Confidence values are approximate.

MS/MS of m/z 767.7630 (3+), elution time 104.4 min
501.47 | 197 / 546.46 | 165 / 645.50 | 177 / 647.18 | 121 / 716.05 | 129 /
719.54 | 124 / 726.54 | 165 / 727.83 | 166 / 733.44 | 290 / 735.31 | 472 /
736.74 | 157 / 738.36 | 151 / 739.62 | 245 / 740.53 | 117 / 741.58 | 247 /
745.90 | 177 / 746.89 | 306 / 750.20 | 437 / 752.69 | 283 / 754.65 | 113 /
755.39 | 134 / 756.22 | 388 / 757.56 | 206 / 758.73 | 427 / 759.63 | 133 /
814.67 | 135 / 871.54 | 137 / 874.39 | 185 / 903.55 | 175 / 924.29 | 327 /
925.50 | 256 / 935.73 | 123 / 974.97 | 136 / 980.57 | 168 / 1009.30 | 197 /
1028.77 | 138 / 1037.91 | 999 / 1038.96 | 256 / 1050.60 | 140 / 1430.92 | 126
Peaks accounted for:
  546.46 y4
  645.50 y5 +V
  758.73 y6 +I
  871.54 y7 +I
  924.29 y16^2+
  980.57 y17^2+ +L
  1037.91 y18^2+ +N
  814.67 b7
  1430.92 b13
  716.05 b13^2+
  741.58 y6-NH3
  1028.77 y18-H2O^2+
  759.63 y6 isotope
Sequences that fit:
1. VKNLTEEMAGLDEIIVK[+57.0215]LTK [0.35]
2. anything else [0.65]

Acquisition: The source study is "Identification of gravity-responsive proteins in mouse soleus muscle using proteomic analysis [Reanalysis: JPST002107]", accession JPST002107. Source organism: Mus musculus. Proteolytic enzyme: trypsin. The instrument in this experiment was LTQ Orbitrap Elite; ions were fragmented by CID. Fragment tolerance: 0.5 m/z.